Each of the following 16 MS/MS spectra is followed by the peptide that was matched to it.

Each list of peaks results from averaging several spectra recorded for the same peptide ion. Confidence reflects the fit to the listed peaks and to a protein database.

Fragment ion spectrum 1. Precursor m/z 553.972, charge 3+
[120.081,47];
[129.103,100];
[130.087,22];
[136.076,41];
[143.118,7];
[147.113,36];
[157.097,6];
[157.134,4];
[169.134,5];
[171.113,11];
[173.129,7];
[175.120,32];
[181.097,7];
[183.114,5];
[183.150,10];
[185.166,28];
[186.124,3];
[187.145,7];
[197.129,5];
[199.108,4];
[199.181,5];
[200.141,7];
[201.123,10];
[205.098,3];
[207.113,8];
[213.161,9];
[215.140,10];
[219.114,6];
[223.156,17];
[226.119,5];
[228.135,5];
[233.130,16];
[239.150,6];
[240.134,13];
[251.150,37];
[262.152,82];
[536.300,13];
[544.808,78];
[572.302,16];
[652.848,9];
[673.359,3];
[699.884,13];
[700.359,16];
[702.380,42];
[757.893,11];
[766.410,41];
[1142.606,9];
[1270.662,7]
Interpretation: KQVTDLRSELLDSR, 90%
Fragment assignments: 175.120: y1; 262.152: y2; 544.808: y9++; 652.848: y11++; 702.380: y12++; 766.410: y13++; 572.302: b5; 699.884: b12++; 536.300: y9-NH3++; 757.893: y13-NH3++; 239.150: b2-H2O; 240.134: b2-NH3; 120.081: b2-H2O++; 173.129: int. VT-CO; 183.114: int. VT-H2O; 200.141: int. QV-CO; 201.123: int. VT; 228.135: int. QV

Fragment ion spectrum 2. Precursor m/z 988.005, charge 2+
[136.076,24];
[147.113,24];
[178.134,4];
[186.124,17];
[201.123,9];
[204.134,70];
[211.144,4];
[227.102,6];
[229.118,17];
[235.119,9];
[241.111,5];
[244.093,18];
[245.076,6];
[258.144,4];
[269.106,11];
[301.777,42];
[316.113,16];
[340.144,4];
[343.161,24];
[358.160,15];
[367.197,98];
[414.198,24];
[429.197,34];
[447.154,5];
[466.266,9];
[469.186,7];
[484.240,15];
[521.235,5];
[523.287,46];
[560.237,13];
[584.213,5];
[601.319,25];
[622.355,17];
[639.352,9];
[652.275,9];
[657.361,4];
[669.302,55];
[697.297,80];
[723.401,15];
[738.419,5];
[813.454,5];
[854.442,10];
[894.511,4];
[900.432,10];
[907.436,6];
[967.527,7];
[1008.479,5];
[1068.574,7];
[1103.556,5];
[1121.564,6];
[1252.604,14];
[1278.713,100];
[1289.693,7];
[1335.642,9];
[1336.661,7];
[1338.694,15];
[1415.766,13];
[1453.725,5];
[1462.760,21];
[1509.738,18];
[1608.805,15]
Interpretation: LDEAMHPLTLMTVGVYGK, 99%
Fragment assignments: 147.113: y1; 204.134: y2; 367.197: y3; 466.266: y4; 523.287: y5; 622.355: y6; 723.401: y7; 854.442: y8; 967.527: y9; 1068.574: y10; 1278.713: y12; 1415.766: y13; 229.118: b2; 358.160: b3; 429.197: b4; 560.237: b5; 697.297: b6; 907.436: b8; 1008.479: b9; 1121.564: b10; 1252.604: b11; 1509.738: b14; 1608.805: b15; 186.124: y2-H2O; 1103.556: b10-H2O; 1335.642: b12-H2O; 201.123: a2; 669.302: a6; 211.144: int. PL; 235.119: int. HP; 241.111: int. MH-CO; 245.076: int. DE; 258.144: int. TVG; 269.106: int. MH; 316.113: int. DEA; 340.144: int. AMH; 447.154: int. DEAM; 469.186: int. EAMH; 657.361: int. PLTLMT; 136.076: immonium Y; 1336.661: b12-H2O isotope

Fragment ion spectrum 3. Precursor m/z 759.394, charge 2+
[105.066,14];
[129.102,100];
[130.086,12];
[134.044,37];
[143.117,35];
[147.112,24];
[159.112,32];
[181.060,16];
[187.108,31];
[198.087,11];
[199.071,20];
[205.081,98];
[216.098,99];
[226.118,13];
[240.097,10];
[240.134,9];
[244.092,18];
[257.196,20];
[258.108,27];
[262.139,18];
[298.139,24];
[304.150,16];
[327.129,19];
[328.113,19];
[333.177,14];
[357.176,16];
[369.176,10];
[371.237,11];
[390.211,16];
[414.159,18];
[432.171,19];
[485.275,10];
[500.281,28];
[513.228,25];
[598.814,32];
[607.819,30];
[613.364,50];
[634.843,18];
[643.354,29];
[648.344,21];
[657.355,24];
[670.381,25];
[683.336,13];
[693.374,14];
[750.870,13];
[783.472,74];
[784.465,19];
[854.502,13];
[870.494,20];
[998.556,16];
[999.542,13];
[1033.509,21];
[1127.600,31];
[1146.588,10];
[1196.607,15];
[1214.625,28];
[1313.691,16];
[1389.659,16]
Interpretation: KKNELGLSQESVAD, 99%
Fragment assignments: 134.044: y1; 205.081: y2; 304.150: y3; 1389.659: y13; 257.196: b2; 371.237: b3; 500.281: b4; 613.364: b5; 670.381: b6; 783.472: b7; 870.494: b8; 998.556: b9; 1127.600: b10; 1214.625: b11; 607.819: b11++; 1313.691: b12; 657.355: b12++; 1196.607: b11-H2O; 598.814: b11-H2O++; 648.344: b12-H2O++; 750.870: p-NH3++; 159.112: int. SV-CO; 187.108: int. SV; 198.087: int. SQ-H2O; 216.098: int. SQ; 240.097: int. QE-H2O; 244.092: int. NE; 258.108: int. QE; 357.176: int. NEL; 432.171: int. SQES; 485.275: int. KNEL; 784.465: b7 isotope; 999.542: b9 isotope

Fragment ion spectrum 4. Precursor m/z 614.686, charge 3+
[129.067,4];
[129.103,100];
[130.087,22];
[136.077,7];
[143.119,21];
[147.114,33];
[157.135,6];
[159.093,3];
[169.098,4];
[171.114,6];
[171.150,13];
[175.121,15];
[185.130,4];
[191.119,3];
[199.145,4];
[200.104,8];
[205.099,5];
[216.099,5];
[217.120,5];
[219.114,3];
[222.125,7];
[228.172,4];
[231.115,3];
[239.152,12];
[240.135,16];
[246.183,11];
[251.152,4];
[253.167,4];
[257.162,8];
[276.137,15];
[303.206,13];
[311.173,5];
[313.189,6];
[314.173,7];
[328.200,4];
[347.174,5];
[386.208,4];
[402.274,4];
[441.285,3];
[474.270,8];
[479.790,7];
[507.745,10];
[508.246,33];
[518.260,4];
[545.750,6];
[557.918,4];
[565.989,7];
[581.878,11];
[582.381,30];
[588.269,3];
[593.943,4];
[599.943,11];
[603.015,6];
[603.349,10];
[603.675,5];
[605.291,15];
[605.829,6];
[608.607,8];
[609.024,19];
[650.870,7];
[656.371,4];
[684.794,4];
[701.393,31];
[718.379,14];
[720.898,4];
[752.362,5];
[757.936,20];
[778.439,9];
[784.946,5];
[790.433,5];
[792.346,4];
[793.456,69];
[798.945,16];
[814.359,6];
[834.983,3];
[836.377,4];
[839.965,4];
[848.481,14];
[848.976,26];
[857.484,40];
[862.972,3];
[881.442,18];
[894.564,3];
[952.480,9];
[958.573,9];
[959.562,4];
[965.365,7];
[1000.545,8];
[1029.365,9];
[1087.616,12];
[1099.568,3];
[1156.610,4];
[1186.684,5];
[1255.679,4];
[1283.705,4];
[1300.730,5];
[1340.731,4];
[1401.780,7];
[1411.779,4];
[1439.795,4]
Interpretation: KQAITNVESIREAVGVK, 99%
Fragment assignments: 147.114: y1; 246.183: y2; 303.206: y3; 402.274: y4; 958.573: y9; 479.790: y9++; 1087.616: y10; 1186.684: y11; 1300.730: y12; 650.870: y12++; 1401.780: y13; 701.393: y13++; 757.936: y14++; 793.456: y15++; 857.484: y16++; 257.162: b2; 328.200: b3; 441.285: b4; 656.371: b6; 720.898: b13++; 798.945: b15++; 848.481: b16++; 129.103: y1-H2O; 130.087: y1-NH3; 228.172: y2-H2O; 1283.705: y12-NH3; 784.946: y15-NH3++; 848.976: y16-NH3++; 239.152: b2-H2O; 240.135: b2-NH3; 311.173: b3-NH3; 790.433: b15-NH3++; 839.965: b16-NH3++; 143.119: int. AV-CO; 157.135: int. AI-CO; 171.114: int. AV; 185.130: int. AI; 200.104: int. QA; 216.099: int. TN; 313.189: int. QAI; 959.562: y9 isotope

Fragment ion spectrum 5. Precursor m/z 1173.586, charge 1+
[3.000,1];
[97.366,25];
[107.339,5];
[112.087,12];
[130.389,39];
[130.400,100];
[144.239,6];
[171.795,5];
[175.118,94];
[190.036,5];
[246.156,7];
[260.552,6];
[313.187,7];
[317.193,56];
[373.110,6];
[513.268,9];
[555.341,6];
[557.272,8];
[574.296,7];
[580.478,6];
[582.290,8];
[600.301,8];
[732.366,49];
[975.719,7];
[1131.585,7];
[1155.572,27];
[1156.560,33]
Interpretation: LAQEASQEAAR, 99%
Fragment assignments: 175.118: y1; 246.156: y2; 317.193: y3; 574.296: y5; 732.366: y7; 313.187: b3; 513.268: b5; 600.301: b6; 557.272: y5-NH3; 582.290: b6-H2O; 1155.572: p-H2O; 1156.560: p-NH3; 112.087: immonium R-NH3

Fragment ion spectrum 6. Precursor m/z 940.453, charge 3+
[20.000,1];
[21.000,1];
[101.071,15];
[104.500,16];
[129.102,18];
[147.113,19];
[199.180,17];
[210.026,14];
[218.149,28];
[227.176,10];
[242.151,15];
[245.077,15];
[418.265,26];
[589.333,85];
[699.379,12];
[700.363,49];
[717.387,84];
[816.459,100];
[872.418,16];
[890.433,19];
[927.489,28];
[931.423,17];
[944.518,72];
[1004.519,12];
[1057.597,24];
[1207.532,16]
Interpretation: LIGGTGNNYLNGGDGDDELQVQGNSLAK, 90%
Fragment assignments: 147.113: y1; 218.149: y2; 418.265: y4; 589.333: y6; 717.387: y7; 816.459: y8; 944.518: y9; 1057.597: y10; 227.176: b2; 890.433: b9; 129.102: y1-H2O; 699.379: y7-H2O; 700.363: y7-NH3; 927.489: y9-NH3; 872.418: b9-H2O; 199.180: a2; 242.151: int. LQ; 245.077: int. DE; 101.071: immonium Q

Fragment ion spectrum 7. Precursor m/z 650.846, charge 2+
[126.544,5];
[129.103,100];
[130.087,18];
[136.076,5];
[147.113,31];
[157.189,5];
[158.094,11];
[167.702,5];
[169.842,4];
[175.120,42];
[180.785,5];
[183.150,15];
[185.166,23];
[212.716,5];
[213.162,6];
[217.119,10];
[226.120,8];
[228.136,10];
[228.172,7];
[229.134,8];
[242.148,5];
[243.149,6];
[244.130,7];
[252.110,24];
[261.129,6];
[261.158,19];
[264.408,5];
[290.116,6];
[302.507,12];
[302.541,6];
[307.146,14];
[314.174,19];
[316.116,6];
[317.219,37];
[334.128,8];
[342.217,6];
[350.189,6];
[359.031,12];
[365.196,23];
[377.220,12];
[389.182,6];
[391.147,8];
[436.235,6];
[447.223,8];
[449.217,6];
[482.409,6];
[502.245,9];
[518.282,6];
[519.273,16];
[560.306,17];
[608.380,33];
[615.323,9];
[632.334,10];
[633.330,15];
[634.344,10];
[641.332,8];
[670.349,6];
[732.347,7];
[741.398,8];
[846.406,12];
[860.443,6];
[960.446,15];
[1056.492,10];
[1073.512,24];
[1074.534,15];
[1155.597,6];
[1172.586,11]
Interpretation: KVLNNGDLGENK, 99%
Fragment assignments: 147.113: y1; 261.158: y2; 447.223: y4; 560.306: y5; 732.347: y7; 846.406: y8; 960.446: y9; 1073.512: y10; 1172.586: y11; 228.172: b2; 741.398: b7; 129.103: y1-H2O; 130.087: y1-NH3; 243.149: y2-H2O; 244.130: y2-NH3; 1056.492: y10-NH3; 1155.597: y11-NH3

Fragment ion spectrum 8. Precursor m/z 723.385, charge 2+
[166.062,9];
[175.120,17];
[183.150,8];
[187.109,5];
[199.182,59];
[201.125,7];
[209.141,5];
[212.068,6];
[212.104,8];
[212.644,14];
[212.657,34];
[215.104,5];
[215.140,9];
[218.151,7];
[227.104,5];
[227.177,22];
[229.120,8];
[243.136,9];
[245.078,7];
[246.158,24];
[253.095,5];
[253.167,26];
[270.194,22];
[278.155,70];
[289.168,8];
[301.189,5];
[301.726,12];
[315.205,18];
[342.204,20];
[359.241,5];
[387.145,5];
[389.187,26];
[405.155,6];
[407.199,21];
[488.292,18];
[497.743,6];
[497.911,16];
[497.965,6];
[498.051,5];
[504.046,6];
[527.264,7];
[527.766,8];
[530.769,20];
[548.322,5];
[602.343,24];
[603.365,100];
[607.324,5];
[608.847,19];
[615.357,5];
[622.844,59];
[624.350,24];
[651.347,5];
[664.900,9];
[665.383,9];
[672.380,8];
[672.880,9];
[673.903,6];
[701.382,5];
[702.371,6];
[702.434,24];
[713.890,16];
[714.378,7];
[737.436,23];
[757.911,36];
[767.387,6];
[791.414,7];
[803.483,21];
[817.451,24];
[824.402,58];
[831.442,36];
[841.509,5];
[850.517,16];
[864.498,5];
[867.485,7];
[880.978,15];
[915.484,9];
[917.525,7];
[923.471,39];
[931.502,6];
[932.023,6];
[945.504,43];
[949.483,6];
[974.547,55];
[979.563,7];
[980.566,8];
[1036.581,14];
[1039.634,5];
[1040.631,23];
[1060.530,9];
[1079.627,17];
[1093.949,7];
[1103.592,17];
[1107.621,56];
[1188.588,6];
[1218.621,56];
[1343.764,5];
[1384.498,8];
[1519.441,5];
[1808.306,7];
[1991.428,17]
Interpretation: LLDEGN[Deamidated]TVPFIAR, 99%
Fragment assignments: 175.120: y1; 246.158: y2; 359.241: y3; 603.365: y5; 702.434: y6; 803.483: y7; 227.177: b2; 342.204: b3; 199.182: a2; 714.378: p-H2O++

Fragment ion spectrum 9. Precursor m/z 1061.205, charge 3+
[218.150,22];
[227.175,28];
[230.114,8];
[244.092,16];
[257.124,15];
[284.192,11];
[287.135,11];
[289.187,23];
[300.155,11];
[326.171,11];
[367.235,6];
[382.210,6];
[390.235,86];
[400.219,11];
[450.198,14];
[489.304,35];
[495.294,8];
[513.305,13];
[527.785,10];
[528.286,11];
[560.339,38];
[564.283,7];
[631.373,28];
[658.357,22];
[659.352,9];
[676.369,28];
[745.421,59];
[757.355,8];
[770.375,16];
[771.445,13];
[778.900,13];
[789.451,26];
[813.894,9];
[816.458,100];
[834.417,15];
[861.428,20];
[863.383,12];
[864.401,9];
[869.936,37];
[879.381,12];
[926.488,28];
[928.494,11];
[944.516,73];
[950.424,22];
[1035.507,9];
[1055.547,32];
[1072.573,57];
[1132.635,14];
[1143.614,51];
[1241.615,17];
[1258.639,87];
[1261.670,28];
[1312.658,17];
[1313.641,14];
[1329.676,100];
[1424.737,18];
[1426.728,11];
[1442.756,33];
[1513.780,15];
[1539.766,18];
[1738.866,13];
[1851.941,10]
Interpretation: LLGTQYISKQEYDQ[Deamidated]ALADAQQANAAVTAAK, 99%
Fragment assignments: 218.150: y2; 289.187: y3; 390.235: y4; 489.304: y5; 560.339: y6; 631.373: y7; 745.421: y8; 816.458: y9; 944.516: y10; 1072.573: y11; 1143.614: y12; 1258.639: y13; 1329.676: y14; 1442.756: y15; 227.175: b2; 513.305: b5; 676.369: b6; 789.451: b7; 1132.635: b10; 1261.670: b11; 1424.737: b12; 1539.766: b13; 400.219: y9-NH3++; 527.785: y11-H2O++; 1241.615: y13-NH3; 1312.658: y14-NH3; 367.235: b4-H2O; 495.294: b5-H2O; 658.357: b6-H2O; 771.445: b7-H2O; 861.428: b15-H2O++; 230.114: int. TQ; 257.124: int. QQ; 287.135: int. GTQ; 300.155: int. LAD; 450.198: int. GTQY; 528.286: y11-H2O++ isotope; 659.352: b6-H2O isotope; 1313.641: y14-NH3 isotope

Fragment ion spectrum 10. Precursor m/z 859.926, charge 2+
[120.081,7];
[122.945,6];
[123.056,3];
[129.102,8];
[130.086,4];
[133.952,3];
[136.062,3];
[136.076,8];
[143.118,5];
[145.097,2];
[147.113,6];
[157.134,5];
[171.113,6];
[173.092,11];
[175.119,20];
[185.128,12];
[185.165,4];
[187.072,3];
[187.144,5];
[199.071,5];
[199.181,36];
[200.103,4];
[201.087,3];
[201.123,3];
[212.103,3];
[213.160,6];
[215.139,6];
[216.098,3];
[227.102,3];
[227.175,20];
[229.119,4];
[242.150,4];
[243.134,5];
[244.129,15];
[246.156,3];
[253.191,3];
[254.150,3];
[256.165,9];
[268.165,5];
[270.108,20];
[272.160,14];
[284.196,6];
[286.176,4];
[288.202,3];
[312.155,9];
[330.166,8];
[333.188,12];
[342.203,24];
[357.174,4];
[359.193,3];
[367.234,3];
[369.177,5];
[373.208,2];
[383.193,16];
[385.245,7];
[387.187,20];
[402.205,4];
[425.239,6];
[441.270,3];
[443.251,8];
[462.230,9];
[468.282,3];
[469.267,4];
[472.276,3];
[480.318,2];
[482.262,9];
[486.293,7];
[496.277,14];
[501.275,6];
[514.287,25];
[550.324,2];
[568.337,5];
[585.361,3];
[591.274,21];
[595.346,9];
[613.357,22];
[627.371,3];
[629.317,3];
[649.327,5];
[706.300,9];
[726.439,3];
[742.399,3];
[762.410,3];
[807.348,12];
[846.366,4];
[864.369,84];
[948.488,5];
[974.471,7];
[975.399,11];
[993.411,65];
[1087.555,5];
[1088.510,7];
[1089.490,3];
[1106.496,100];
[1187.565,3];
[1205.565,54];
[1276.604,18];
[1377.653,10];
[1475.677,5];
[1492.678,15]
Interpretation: LLDTAVLEGTDEESAR, 99%
Fragment assignments: 175.119: y1; 246.156: y2; 333.188: y3; 462.230: y4; 591.274: y5; 706.300: y6; 807.348: y7; 864.369: y8; 993.411: y9; 1106.496: y10; 1205.565: y11; 1276.604: y12; 1377.653: y13; 1492.678: y14; 227.175: b2; 342.203: b3; 443.251: b4; 514.287: b5; 613.357: b6; 726.439: b7; 846.366: y8-H2O; 975.399: y9-H2O; 1187.565: y11-H2O; 425.239: b4-H2O; 496.277: b5-H2O; 595.346: b6-H2O; 199.181: a2; 486.293: a5; 585.361: a6; 143.118: int. AV-CO; 145.097: int. TA-CO; 171.113: int. AV; 173.092: int. TA; 185.165: int. VL-CO; 187.072: int. EG; 201.123: int. LD-CO; 213.160: int. VL; 215.139: int. LE-CO; 229.119: int. LD; 243.134: int. LE; 254.150: int. TAV-H2O; 272.160: int. TAV; 284.196: int. AVL; 312.155: int. LDT-H2O; 330.166: int. LDT; 385.245: int. TAVL; 387.187: int. DTAV

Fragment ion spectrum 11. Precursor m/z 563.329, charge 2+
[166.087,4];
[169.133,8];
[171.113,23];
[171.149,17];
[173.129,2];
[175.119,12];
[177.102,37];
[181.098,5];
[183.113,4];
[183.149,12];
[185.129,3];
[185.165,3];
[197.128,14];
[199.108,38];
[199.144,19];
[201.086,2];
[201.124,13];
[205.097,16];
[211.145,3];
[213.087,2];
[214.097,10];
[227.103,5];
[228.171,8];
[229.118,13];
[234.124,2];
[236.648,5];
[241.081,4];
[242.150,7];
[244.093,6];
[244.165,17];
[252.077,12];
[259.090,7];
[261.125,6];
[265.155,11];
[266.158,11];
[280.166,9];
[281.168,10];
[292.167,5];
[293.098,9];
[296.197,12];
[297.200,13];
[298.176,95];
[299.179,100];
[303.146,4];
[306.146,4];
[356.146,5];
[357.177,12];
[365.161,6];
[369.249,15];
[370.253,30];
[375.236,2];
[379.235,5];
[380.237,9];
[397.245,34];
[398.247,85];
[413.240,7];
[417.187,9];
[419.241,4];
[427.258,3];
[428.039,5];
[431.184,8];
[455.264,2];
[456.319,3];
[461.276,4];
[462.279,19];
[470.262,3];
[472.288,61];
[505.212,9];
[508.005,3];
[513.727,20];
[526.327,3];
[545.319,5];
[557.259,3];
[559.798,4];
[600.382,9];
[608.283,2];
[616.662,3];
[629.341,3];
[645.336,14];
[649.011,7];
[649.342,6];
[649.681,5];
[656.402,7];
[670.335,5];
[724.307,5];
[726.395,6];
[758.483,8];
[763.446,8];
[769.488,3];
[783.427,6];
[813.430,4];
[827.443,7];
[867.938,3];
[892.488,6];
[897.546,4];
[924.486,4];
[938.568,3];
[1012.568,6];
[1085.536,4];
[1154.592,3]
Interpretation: LDQLAEIVKP, 90%
Fragment assignments: 244.165: y2; 456.319: y4; 656.402: y6; 769.488: y7; 897.546: y8; 1012.568: y9; 229.118: b2; 357.177: b3; 470.262: b4; 670.335: b6; 783.427: b7; 201.124: a2

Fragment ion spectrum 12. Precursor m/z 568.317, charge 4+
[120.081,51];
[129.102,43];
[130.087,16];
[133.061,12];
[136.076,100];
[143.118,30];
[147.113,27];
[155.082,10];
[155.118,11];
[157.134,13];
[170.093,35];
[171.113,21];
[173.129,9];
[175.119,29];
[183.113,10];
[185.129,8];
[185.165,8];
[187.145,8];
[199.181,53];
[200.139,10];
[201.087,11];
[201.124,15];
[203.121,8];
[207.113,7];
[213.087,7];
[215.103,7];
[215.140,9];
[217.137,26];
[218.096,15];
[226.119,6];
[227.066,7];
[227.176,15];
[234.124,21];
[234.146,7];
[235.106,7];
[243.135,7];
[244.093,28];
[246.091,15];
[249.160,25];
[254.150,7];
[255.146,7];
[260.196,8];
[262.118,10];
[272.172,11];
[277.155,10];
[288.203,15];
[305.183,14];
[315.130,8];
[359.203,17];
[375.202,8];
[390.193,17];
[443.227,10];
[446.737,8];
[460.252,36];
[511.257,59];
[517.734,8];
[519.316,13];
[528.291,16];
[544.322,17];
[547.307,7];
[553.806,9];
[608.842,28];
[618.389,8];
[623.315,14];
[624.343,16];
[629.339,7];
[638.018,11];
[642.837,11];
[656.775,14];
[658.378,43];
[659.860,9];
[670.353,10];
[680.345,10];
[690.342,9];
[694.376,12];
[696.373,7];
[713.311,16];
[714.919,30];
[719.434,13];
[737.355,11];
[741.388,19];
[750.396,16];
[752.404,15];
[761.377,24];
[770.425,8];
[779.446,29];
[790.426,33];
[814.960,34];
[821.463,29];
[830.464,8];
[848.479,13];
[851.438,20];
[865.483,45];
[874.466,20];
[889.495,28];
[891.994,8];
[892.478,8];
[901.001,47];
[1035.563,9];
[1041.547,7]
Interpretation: LIDQATAEIVETAKRTGAQVR, 99%
Fragment assignments: 175.119: y1; 544.322: y10++; 608.842: y11++; 658.378: y12++; 714.919: y13++; 779.446: y14++; 814.960: y15++; 865.483: y16++; 901.001: y17++; 227.176: b2; 547.307: b15+++; 770.425: y7-NH3; 891.994: y17-H2O++; 624.343: b6-H2O; 199.181: a2; 315.130: int. DQA

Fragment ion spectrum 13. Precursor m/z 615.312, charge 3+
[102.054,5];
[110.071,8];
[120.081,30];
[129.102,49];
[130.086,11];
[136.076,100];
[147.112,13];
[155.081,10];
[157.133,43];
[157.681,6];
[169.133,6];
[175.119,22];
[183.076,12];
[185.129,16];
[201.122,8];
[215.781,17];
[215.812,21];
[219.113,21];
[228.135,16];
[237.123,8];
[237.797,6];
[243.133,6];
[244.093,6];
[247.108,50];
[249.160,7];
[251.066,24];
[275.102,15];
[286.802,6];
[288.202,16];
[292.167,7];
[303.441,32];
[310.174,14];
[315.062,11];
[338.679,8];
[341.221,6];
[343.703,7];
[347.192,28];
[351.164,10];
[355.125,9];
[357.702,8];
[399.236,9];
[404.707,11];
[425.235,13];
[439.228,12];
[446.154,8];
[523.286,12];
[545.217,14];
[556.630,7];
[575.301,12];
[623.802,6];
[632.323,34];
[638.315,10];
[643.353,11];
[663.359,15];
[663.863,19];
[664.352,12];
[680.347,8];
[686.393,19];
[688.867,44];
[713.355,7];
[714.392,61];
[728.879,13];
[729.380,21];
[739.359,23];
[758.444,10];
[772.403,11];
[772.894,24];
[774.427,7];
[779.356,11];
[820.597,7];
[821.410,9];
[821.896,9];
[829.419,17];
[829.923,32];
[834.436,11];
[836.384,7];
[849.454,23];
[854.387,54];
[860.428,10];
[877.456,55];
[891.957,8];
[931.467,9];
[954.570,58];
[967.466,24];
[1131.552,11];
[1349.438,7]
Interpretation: LERPFAYLDTDNVYK, 99%
Fragment assignments: 147.112: y1; 310.174: y2; 523.286: y4; 638.315: y5; 739.359: y6; 854.387: y7; 967.466: y8; 243.133: b2; 399.236: b3; 643.353: b5; 714.392: b6; 357.702: b6++; 877.456: b7; 439.228: b7++; 129.102: y1-H2O; 130.086: y1-NH3; 292.167: y2-H2O; 836.384: y7-H2O; 860.428: b7-NH3; 686.393: a6; 849.454: a7; 446.154: int. DTDN; 102.054: immonium E; 120.081: immonium F; 136.076: immonium Y

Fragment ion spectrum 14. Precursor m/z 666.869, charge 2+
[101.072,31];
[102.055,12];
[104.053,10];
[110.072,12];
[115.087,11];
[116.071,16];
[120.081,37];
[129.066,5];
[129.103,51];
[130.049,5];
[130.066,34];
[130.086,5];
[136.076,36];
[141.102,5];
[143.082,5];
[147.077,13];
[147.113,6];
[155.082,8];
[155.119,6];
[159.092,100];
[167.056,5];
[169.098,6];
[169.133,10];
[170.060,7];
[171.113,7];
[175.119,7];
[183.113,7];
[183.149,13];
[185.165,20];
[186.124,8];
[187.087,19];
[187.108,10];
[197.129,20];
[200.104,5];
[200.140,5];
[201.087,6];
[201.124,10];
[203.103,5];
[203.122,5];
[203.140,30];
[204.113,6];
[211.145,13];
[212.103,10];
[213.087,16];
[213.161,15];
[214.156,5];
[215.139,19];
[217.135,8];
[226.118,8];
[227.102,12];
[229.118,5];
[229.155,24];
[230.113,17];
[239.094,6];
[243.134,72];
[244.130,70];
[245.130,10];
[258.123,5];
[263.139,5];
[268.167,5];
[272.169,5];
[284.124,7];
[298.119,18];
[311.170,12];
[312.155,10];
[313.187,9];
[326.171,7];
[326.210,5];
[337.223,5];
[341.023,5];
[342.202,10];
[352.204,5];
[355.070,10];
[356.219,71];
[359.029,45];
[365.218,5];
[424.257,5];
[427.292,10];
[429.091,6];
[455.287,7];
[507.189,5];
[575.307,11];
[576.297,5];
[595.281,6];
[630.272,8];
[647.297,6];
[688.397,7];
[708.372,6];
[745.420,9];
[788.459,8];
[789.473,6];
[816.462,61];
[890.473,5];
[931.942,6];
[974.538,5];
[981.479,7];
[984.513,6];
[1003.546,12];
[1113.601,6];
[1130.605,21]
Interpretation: KIFADLGAWQIA, 90%
Fragment assignments: 203.140: y2; 575.307: b5; 688.397: b6; 745.420: b7; 816.462: b8; 1130.605: b10; 313.187: y3-H2O; 984.513: b9-H2O; 1113.601: b10-NH3; 788.459: a8; 101.072: immonium Q; 120.081: immonium F; 159.092: immonium W; 789.473: a8 isotope

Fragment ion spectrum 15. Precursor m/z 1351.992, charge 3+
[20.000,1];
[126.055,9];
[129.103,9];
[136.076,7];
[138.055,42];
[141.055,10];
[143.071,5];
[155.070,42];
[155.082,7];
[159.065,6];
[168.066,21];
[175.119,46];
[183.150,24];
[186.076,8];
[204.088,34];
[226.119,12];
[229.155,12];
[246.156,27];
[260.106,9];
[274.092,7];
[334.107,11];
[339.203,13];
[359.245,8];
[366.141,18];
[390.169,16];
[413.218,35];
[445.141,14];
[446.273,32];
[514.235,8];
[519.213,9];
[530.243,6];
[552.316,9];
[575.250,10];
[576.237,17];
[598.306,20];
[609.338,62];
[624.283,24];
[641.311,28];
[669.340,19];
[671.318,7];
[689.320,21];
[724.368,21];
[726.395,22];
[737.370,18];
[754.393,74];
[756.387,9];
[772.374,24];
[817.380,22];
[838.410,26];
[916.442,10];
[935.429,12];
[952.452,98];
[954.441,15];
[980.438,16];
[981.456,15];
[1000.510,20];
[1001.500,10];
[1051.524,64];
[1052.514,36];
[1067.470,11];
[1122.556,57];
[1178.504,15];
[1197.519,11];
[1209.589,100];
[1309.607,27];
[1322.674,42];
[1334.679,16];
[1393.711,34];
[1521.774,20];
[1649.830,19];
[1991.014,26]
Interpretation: LEM[Oxidation]EGLQYSEIPMLAGGN[Deamidated]LPLMQQALSAVNNDYSLAR, 99%
Fragment assignments: 175.119: y1; 246.156: y2; 359.245: y3; 446.273: y4; 609.338: y5; 724.368: y6; 838.410: y7; 952.452: y8; 1051.524: y9; 1122.556: y10; 1209.589: y11; 1322.674: y12; 1393.711: y13; 1521.774: y14; 1649.830: y15; 1991.014: y18; 390.169: b3; 519.213: b4; 576.237: b5; 689.320: b6; 817.380: b7; 980.438: b8; 1067.470: b9; 1309.607: b11; 935.429: y8-NH3; 671.318: b6-H2O; 916.442: b8-CH4SO; 1178.504: b10-H2O; 260.106: int. MQ; 334.107: int. M[Oxidation]EG; 413.218: int. PMLA; 598.306: int. PLMQQ; 669.340: int. PLMQQA; 136.076: immonium Y; 981.456: b8 isotope; 1052.514: y9 isotope

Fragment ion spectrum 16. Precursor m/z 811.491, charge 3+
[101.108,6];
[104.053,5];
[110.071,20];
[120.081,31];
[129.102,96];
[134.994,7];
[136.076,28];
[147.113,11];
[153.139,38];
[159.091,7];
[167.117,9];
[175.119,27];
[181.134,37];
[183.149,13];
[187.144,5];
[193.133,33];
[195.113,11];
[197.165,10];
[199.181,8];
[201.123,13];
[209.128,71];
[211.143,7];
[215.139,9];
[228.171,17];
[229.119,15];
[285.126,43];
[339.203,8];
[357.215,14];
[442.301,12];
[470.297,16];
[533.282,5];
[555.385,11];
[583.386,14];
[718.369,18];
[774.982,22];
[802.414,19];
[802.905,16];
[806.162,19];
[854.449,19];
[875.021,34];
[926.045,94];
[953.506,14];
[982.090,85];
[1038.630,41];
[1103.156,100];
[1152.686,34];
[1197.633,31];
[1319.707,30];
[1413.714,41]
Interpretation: KVEILTEAGINIIERVPLIVGR, 90%
Fragment assignments: 175.119: y1; 1038.630: y9; 774.982: y14++; 875.021: y16++; 982.090: y18++; 1103.156: y20++; 1152.686: y21++; 228.171: b2; 357.215: b3; 470.297: b4; 583.386: b5; 211.143: b2-NH3; 339.203: b3-H2O; 101.108: a1; 442.301: a4; 555.385: a5

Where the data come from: The sample was prepared from Escherichia coli. Peptides were fragmented with HCD.